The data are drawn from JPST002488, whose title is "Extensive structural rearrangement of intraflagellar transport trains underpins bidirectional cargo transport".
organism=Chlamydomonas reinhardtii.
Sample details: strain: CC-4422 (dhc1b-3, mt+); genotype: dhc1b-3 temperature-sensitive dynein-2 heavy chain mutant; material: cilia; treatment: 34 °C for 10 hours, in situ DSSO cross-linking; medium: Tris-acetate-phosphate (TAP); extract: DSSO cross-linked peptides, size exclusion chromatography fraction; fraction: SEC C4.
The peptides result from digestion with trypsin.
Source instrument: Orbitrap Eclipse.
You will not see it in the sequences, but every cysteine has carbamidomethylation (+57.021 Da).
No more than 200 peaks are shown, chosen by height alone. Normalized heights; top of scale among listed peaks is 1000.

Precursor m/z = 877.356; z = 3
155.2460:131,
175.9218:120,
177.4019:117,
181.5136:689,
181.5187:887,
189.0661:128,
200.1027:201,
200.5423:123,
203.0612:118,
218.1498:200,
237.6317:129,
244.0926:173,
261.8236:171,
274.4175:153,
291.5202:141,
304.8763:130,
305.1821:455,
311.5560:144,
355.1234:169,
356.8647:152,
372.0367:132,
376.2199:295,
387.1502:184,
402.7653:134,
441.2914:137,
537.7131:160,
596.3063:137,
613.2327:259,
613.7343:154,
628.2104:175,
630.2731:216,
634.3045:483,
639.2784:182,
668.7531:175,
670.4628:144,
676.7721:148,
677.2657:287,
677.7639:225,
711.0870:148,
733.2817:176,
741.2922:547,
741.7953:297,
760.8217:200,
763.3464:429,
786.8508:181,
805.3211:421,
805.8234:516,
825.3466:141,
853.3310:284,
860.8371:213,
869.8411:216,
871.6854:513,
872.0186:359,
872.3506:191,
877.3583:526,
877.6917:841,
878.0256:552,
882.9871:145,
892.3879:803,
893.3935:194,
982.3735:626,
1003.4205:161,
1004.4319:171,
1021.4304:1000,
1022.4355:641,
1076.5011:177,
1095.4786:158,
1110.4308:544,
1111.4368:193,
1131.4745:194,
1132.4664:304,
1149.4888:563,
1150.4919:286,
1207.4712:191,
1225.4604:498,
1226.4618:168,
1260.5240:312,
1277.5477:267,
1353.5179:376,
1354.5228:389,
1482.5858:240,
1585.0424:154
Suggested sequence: GAAEEEHEEQDQQQEEEEEASAK
Reliability: 99%
Also possible: none in contention
Modified residues: none | Calculated monoisotopic mass: 2629.0536 Da | Protein: Uncharacterized protein (CHLRE_07g350350v5, A8IU61) | Residues the ladder does not order: G1-A3, E4-E8, A22-K23
Interpreted peaks:
  1021.43 y9
  877.69 precursor^3 iso1
  892.39 y8
  1022.44 y9 iso1
  982.37 b9
  1149.49 y10
  878.03 precursor^3 iso2
  741.29 b13^2
  1110.43 b10
  877.36 precursor^3
  805.82 b14^2 iso1
  871.69 precursor-NH3^3
  1225.46 b11
  634.30 y6
  305.18 y3
  763.35 y7
  805.32 b14^2
  1354.52 b12 iso1
  1353.52 b12
  872.02 precursor-NH3^3 iso1
  1260.52 y11-NH3
  1132.47 y10-NH3
  741.80 b13^2 iso1
  376.22 y4
  677.27 b12^2
  1150.49 y10 iso1
  853.33 b8
  1277.55 y11
  613.23 b11^2
  677.76 b12^2 iso1
  630.27 y11-H2O^2
  869.84 b15^2
  860.84 b15-H2O^2
  200.10 b3
  218.15 y2
  760.82 y13^2
  893.39 y8 iso1
  1131.47 y10-H2O
  1111.44 b10 iso1
  872.35 precursor-NH3^3 iso2
  387.15 int. EEQ
  639.28 y11^2
  668.75 b12-NH3^2
  244.09 int. QD
  1004.43 y9-H2O iso1
  1226.46 b11 iso1
  1003.42 y9-H2O
  613.73 b11^2 iso1